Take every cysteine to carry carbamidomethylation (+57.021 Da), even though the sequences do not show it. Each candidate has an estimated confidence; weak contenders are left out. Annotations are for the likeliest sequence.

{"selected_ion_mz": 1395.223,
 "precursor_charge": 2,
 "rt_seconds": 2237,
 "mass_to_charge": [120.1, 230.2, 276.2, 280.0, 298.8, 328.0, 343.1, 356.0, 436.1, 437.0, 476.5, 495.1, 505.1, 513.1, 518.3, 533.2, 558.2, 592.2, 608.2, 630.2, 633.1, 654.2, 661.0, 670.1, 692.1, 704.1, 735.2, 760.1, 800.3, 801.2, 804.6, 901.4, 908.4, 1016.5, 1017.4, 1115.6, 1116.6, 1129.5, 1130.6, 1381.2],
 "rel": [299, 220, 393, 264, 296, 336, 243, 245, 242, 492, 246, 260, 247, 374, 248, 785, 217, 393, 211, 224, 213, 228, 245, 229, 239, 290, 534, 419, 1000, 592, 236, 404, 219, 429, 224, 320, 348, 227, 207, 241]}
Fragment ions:
- 276.2: y2 or b2
- 436.1: b3
- 495.1: a4
- 505.1: b4-H2O
- 533.2: y5
- 592.2: b5-H2O
- 692.1: b6-NH3
- 800.3: y8
- 801.2: y8 iso1
- 901.4: y9
- 1016.5: y10
- 1017.4: y10 iso1
- 1115.6: y11
Rank 1: FQCSSVASPVLNAISIVDTPGILSGEK
Estimated probability: 90%
Elemental formula: C122H201N31O41S
Matched intensity: 42%
Bonds covered: 6 of 26
Protein: AT21416p (Past1, Q8T8W3)
Position in protein: 139-165
Precursor neutral mass: 2788.431 Da
Residues the ladder does not order: F1-C3, S4-I16, P20-I22, L23-K27

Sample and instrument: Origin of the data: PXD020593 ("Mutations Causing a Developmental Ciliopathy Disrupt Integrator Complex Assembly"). Species in the dataset: Drosophila melanogaster and Homo sapiens. Peptides were generated by digestion with trypsin. Run on Orbitrap Fusion. Fragment masses are of low resolution, good to about 0.5 m/z.